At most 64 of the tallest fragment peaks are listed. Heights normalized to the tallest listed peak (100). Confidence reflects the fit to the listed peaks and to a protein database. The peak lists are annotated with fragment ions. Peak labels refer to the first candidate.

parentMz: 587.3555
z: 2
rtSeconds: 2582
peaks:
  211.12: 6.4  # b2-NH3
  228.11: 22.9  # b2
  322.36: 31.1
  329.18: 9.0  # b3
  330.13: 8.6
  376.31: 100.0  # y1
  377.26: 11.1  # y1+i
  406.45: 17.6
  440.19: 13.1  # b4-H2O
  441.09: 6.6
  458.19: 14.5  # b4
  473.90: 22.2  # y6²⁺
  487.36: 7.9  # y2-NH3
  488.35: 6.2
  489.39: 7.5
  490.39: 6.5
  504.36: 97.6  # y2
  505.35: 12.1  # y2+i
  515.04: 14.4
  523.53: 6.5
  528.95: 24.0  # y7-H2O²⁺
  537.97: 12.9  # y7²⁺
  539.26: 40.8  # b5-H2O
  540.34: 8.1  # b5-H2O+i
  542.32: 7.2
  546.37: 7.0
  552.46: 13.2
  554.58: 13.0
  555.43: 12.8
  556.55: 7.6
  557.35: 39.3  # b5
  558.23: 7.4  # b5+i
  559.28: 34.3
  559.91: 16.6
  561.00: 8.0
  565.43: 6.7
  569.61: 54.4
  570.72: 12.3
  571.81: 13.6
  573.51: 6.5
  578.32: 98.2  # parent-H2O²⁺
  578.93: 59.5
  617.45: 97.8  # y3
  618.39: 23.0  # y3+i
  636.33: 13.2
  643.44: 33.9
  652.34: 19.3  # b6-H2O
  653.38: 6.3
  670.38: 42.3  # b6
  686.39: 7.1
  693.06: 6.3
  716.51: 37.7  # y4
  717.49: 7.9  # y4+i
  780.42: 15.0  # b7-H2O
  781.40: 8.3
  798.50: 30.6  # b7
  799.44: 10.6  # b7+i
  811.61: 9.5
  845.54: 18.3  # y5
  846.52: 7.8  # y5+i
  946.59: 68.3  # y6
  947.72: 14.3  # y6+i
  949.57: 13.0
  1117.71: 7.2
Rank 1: VQTEVLQK(+229.16) [99%]
Chemical formula: C49[13C]4H93N12[15N]O16
Monoisotopic mass: 1172.6968 Da
Precursor error: -0.3 ppm
Matched intensity: 66%
Bond coverage: 7 of 7
Order not shown by the fragments: none

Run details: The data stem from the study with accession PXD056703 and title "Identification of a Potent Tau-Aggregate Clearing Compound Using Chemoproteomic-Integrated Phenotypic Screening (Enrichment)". Taxonomy: Homo sapiens. Conditions of this sample: strain: SH-SY5Y; material: cell lysate; extract: streptavidin enrichment of probe-labelled proteins. Protease used: trypsin. Instrument: Orbitrap Fusion Lumos; fragmentation: CID. Fragment tolerance: 0.5 m/z.